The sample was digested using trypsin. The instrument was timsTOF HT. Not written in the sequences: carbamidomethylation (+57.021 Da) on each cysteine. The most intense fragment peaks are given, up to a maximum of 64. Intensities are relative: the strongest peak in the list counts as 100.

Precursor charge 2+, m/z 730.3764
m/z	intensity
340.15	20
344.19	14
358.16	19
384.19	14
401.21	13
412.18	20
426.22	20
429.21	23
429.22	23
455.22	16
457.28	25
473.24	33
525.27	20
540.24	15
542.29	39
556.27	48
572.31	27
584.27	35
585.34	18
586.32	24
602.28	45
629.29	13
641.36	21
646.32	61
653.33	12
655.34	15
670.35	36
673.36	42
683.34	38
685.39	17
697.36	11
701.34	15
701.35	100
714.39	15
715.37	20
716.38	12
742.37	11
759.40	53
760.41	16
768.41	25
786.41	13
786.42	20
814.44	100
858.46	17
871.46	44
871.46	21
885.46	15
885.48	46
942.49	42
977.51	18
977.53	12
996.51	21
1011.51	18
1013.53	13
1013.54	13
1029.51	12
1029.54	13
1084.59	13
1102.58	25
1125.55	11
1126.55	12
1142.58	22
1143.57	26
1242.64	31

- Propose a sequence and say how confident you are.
  EVEPFVLGASNVQA - 99%

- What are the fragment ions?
  814.44 [b(7)], 701.35 [b(6)], 646.32 [y(7)], 759.40 [y(8)], 602.28 [b(5)], 871.46 [b(8)], 942.49 [b(9)], 673.36 [a(6)], 683.34 [b(6)-H2O], 584.27 [b(5)-H2O], 473.24 [int(VEPF)], 1242.64 [b(12)], 1143.57 [b(11)], 457.28 [int(PFVL)], 1102.58 [y(11)], 429.21 [int(SNVQ)], 340.15 [b(3)-H2O], 358.16 [b(3)], 585.34 [int(PFVLGA)], 1011.51 [b(10)-H2O], 858.46 [y(9)], 1084.59 [y(11)-H2O], 629.29 [y(7)-NH3], 1126.55 [b(11)-NH3], 1029.51 [b(10)], 742.37 [y(8)-NH3], 1125.55 [b(11)-H2O]

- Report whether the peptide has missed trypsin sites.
  No missed sites.

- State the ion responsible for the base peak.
  The m/z 814.44 peak is b(7), meaning the first 7 residues (EVEPFVL), charge 1+.

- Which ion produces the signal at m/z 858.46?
  m/z 858.46 = y(9); the last 9 residues (VLGASNVQA), charge 1+.

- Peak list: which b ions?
  b3, b5, b6, b7, b8, b9, b10, b11 and b12.